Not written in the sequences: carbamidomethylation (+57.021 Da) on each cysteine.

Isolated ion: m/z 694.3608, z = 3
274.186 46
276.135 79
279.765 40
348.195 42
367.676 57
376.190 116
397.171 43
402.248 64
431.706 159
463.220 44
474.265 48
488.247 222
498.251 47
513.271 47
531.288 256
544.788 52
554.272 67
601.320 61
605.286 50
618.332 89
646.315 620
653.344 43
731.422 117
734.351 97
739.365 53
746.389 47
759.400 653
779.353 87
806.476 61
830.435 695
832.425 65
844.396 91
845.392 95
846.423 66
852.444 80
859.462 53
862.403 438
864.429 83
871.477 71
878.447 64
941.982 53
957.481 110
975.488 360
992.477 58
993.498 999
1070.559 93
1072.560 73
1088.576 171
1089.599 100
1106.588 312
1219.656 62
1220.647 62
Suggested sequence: FAGATTGQQLLYALDEQVR (prob. 99%)
Chemical formula: C92H145N25O30
Monoisotopic mass: 2080.0589 Da
Intensity explained: 74%
Order not shown by the fragments: F1-G3, A4-Q8, V18-R19
Peak labels: 274.186 -> y2+; 276.135 -> b3+; 348.195 -> int. LYA; 402.248 -> y3+; 463.220 -> int. YALD; 488.247 -> y8-H2O++; 513.271 -> y4-H2O+; 531.288 -> y4+; 544.788 -> y9-H2O++; 646.315 -> y5+; 734.351 -> b8+; 759.400 -> y6+; 830.435 -> y7+; 844.396 -> b9-H2O+; 845.392 -> b9-NH3+; 862.403 -> b9+; 957.481 -> b10-H2O+; 975.488 -> b10+; 993.498 -> y8+; 1070.559 -> b11-H2O+; 1088.576 -> b11+; 1106.588 -> y9+; 1219.656 -> y10+

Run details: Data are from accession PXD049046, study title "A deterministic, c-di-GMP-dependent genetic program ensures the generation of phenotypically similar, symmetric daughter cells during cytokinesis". This one is from Myxococcus xanthus. Sample details: material: cells; treatment: biotin 100 µM and cephalexin 35 µg/ml; time: 4 h; medium: 1% CTT liquid medium; extract: streptavidin enrichment of biotinylated proteins, on-bead tryptic digest. Digestion enzyme: trypsin. The measurements used Orbitrap Exploris 480 as the mass spectrometer and HCD for fragmentation.